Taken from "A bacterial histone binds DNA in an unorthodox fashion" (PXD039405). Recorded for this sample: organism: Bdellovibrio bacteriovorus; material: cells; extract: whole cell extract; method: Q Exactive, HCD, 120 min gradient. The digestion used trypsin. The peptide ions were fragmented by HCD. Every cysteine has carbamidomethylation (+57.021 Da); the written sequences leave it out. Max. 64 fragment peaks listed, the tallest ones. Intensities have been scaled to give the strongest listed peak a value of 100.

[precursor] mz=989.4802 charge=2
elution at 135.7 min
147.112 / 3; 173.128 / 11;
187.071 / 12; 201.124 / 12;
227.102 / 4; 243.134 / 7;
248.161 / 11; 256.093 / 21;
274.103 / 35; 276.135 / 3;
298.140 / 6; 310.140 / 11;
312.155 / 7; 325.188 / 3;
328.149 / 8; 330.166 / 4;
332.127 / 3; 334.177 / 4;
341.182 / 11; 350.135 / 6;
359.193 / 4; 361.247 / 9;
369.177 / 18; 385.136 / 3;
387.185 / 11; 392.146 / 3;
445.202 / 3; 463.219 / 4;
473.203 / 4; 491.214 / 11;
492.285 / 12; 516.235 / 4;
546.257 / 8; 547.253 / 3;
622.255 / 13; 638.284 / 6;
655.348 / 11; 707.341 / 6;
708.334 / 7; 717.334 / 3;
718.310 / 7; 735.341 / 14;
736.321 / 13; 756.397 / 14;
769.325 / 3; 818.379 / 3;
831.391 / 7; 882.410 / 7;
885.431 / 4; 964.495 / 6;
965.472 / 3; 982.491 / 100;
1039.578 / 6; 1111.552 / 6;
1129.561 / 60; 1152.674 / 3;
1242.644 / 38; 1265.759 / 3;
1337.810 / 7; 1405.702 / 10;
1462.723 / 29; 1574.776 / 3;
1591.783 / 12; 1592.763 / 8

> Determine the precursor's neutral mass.
1976.946 Da. Working: subtract the proton mass 1.00728 from the m/z, then multiply by 2.

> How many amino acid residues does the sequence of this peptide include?
The peptide has 17 residues.

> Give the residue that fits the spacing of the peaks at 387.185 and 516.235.
The spacing of 129.050 matches glutamate (E), whose residue mass is 129.043.

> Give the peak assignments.
ion	m/z
y8+	982.49
y9+	1129.56
y10+	1242.64
b3+	274.10
y12+	1462.72
b3-H2O+	256.09
b4-H2O+	369.18
int PETYML	735.34
y6+	756.40
int PETYM	622.26
b7+	736.32
y4+	492.29
int SL	201.12
b2+	187.07
y13+	1591.78
b4+	387.19
int PETY	491.21
int SL-CO	173.13
int PET-H2O	310.14
y2+	248.16
y5+	655.35
y11+	1405.70
y3+	361.25
int PET	328.15
int LE	243.13
b8-H2O+	831.39
b7-H2O+	718.31
int SLE-H2O	312.16
int EGY	350.14
y8-H2O+	964.50
y9-H2O+	1111.55
b5+	516.24
int SLE	330.17
int PE	227.10
int LEGY	463.22
int GYL	334.18
y7+	885.43
a4+	359.19
y1+	147.11
y8-NH3+	965.47
int EGY-H2O	332.13

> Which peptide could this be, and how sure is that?
ADSLEGYLFPETYMLTK
Confidence: secure, 99%
Other contenders: -

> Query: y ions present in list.
y1, y2, y3, y4, y5, y6, y7, y8, y9, y10, y11, y12 and y13.

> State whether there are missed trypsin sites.
Count: 0.